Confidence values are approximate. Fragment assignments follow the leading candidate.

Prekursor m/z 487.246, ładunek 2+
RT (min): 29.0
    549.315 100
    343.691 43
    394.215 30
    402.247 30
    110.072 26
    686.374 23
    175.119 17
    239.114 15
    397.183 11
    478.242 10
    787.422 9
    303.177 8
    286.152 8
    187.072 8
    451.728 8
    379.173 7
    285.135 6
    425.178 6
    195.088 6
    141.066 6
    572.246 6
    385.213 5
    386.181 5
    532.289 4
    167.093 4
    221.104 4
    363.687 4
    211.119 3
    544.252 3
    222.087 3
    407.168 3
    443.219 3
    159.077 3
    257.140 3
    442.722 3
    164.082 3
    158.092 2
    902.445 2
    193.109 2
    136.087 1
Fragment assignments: 549.315 = y4+ | 343.691 = y5++ | 394.215 = y6++ | 402.247 = y3+ | 110.072 = imm H | 686.374 = y5+ | 175.119 = y1+ | 239.114 = internal TH | 397.183 = a4+ | 478.242 = prec-H2O++ | 787.422 = y6+ | 303.177 = y2+ | 286.152 = y2-NH3+ | 187.072 = b2+ | 451.728 = y7++ | 285.135 = internal HF | 425.178 = b4+ | 572.246 = b5+ | 386.181 = internal THF | 532.289 = y4-NH3+ | 221.104 = internal TH-H2O | 211.119 = internal TH-CO | 544.252 = a5+ | 407.168 = b4-H2O+ | 443.219 = y7-NH3++ | 159.077 = a2+ | 257.140 = internal HF-CO | 442.722 = y7-H2O++ | 158.092 = y1-NH3+ | 902.445 = y7+
Proposed sequence: ADTHFVQR - secure, 99%
Mods: none; Formula: C42H64N14O13; Monoisotopic mass: 972.4777 Da; Bond coverage: 7 of 7; Organism: Homo sapiens; Order not shown by the fragments: none

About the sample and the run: organism=Homo sapiens. Ion dissociation was performed by HCD.